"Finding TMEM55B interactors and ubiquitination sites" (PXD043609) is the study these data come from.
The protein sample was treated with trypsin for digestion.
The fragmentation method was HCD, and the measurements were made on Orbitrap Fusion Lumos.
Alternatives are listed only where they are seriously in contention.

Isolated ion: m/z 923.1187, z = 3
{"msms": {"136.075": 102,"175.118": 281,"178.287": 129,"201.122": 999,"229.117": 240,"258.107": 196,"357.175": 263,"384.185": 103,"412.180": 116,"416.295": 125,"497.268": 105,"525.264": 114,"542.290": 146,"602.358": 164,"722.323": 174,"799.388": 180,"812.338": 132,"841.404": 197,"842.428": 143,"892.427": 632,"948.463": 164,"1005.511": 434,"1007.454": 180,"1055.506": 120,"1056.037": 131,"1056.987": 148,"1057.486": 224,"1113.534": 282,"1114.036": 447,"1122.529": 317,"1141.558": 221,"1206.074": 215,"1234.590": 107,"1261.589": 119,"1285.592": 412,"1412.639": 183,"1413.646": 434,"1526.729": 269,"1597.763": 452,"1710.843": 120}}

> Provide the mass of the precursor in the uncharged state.
Using (m/z − 1.00728) × 3, the mass is 2766.334 Da.

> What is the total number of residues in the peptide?
A total of 24 residues.

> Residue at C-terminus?
That is arginine (R).

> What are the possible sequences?
DIQEGDTLNAIALQYC(+57.02)C(+57.02)TVADIKR (very high)

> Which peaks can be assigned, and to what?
{"y1": 175.118, "y3": 416.295, "y5": 602.358, "y9": 1122.529, "y10": 1285.592, "y11": 1413.646, "y12": 1526.729, "y13": 1597.763, "y13++": 799.388, "y14": 1710.843, "y16++": 948.463, "y20++": 1141.558, "y21++": 1206.074, "b2": 229.117, "b3": 357.175, "b10": 1057.486, "y22-NH3++": 1261.589, "a2": 201.122, "int(QE)": 258.107, "imm. Y": 136.075}

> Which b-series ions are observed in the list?
b2, b3 and b10.

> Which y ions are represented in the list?
y1, y3, y5, y9, y10, y11, y12, y13, y14, y16, y20 and y21.